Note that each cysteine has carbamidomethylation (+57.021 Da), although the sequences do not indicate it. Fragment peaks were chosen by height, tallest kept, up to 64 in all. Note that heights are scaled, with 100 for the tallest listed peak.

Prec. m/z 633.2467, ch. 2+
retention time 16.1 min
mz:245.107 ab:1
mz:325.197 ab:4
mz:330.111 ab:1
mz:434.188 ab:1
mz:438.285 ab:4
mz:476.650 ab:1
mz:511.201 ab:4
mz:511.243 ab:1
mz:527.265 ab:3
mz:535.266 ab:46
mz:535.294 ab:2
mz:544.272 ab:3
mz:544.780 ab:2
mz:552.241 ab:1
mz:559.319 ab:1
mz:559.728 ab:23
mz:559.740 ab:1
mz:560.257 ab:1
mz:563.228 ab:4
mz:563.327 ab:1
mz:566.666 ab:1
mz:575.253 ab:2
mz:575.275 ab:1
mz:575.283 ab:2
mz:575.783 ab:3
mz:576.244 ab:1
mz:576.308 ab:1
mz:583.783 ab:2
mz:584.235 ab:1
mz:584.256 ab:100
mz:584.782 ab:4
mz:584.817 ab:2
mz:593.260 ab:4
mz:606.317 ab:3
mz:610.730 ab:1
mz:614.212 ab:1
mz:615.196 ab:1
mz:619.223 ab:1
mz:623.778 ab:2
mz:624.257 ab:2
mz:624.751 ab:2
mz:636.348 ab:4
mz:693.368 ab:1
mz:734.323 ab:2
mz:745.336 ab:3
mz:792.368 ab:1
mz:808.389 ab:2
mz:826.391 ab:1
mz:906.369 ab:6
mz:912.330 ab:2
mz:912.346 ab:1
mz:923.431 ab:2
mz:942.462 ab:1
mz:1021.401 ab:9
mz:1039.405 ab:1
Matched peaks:
434.19 y4
563.23 y5
745.34 y7-H3PO4
912.33 y8-H3PO4
325.20 b3-H3PO4
438.29 b4-H3PO4
734.32 b6-H3PO4
906.37 b8-H3PO4
1021.40 b9-H3PO4
511.20 b9-H3PO4^2+
584.26 parent-H3PO4^2+
Top hit: RVS[Phospho]IS[Phospho]EGDDK
Conf.: 0.99
Calculated mass: 1264.4738 Da | Precursor mass error: +4.0 ppm | Intensity explained: 50% | Backbone bonds with an ion: 2 of 9 | Protein match: rRNA 2'-O-methyltransferase fibrillarin (FBL, P22087) | Residues: 122-131 | Taxon: Homo sapiens | Precursor neutral mass: 1264.479 Da

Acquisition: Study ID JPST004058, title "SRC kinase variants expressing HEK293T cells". The sample was prepared from Homo sapiens. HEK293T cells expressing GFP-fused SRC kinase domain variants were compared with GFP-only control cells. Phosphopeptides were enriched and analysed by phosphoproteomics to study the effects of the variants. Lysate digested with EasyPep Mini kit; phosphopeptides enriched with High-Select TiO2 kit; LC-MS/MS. Sample details: strain: HEK293T; material: cell lysate; extract: TiO2 phosphopeptide enrichment. Proteolysis was carried out with trypsin.